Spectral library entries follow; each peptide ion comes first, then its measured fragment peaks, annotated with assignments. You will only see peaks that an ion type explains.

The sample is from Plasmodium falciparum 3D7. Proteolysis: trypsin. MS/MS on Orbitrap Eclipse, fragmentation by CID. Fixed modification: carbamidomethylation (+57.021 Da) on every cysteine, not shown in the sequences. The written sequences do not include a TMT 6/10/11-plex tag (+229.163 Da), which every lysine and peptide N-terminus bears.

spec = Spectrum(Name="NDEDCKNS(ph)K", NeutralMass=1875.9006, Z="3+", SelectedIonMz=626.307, ions=[(718.3669,7.2,"y8-H3PO4(2+)"),(709.8469,3.7,"y7(2+)"),(703.3104,80.3,"b4"),(702.3353,25.9,"b8-H3PO4(2+)"),(700.8384,7.0,"y7-H2O(2+)"),(686.2851,2.8,"b4-NH3"),(667.8253,12.2,"b7(2+)"),(660.8534,35.3,"y7-H3PO4(2+)"),(645.3196,2.9,"y6(2+)"),(610.7997,7.8,"b6(2+)"),(579.2944,23.2,"y5-NH3(2+)"),(578.8023,6.0,"y5-H2O(2+)"),(559.3404,5.9,"y3-H3PO4"),(538.8184,100.0,"y5-H3PO4(2+)"),(459.2404,35.1,"b2"),(458.8031,2.8,"y4-H3PO4(2+)"),(445.2975,6.1,"y2-H3PO4"),(376.2759,12.3,"y1"),(344.2133,3.4,"b1"),(230.1700,10.7,"cleaved tag")])
Estimated confidence: firm, 99%